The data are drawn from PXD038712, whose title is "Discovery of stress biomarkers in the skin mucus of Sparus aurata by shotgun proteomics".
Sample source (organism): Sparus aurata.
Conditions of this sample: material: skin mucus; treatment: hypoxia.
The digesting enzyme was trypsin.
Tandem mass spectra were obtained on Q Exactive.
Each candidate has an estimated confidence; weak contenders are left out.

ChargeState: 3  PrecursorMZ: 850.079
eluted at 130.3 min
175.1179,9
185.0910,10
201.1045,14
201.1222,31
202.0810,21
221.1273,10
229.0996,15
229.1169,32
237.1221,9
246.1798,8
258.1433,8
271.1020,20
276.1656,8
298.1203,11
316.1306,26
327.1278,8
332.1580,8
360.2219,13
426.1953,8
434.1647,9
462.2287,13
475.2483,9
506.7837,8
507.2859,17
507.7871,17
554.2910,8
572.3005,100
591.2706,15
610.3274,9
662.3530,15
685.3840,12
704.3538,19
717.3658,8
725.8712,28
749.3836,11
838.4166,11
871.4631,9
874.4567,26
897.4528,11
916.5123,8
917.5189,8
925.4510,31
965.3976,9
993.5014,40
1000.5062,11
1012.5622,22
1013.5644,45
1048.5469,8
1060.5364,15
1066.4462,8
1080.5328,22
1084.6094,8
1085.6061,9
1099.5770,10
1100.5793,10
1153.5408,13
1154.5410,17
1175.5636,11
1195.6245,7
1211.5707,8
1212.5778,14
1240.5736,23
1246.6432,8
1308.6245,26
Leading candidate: SPTRPAPMSPMSPMSPFSPLSSMK
Match probability: 90%
Theoretical neutral mass: 2547.1994 Da | Bond coverage: 11 of 23 | Species: Sparus aurata | Order not fixed by the main ion series: S1-P2, T3-A6, P7-M8, P10-M11, P16-F17, P19-K24
Fragment matches: y9 at 993.5014, b9 at 925.4510, int PMS at 316.1306, y12 at 1308.6245, b12 at 1240.5736, y10 at 1080.5328, b11 M+1 at 1154.5410, y6 at 662.3530, a12 at 1212.5778, b11 at 1153.5408, int PMS-18 at 298.1203, a9 at 897.4528, b8 at 838.4166, y7 at 749.3836, b2 at 185.0910, b6 at 610.3274, y11 at 1211.5707, a3 at 258.1433, int SPF at 332.1580